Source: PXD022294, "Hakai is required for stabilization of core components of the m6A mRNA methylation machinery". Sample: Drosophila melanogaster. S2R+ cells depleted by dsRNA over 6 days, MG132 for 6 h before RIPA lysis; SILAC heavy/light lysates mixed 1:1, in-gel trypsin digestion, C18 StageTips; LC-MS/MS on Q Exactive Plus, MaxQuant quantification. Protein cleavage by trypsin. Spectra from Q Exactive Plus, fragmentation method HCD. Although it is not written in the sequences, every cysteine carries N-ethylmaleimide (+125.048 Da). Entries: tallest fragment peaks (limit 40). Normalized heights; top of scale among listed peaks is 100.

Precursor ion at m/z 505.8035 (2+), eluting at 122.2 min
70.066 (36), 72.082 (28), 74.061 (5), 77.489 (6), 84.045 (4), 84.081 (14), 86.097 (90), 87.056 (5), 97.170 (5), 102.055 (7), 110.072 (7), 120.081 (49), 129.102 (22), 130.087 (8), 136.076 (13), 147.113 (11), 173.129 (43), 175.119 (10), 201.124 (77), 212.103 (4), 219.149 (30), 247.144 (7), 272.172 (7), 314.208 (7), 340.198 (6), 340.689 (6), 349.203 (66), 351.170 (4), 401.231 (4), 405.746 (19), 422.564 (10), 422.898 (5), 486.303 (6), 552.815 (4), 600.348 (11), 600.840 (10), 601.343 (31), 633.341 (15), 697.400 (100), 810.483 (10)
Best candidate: SLLPNTLPR
Reliability: secure, 99%
Other candidates: nothing close
Calculated monoisotopic mass: 1009.5920 Da
Precursor error: +0.4 ppm
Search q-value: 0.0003
Protein: Exostosin-3 (botv, Q9XZ08)
Observed mass: 1009.592 Da
Stretches of unproven order: S1-L2, T6-L7
Assigned peaks:
697.400  y6
86.097  imm L/I
201.124  b2
349.203  y6^2
173.129  a2
70.066  imm P
405.746  y7^2
600.348  y5
810.483  y7
175.119  y1
272.172  y2
314.208  b3
486.303  y4
340.198  y6-H2O^2
340.689  y6-NH3^2
87.056  imm N
74.061  imm T
212.103  PN internal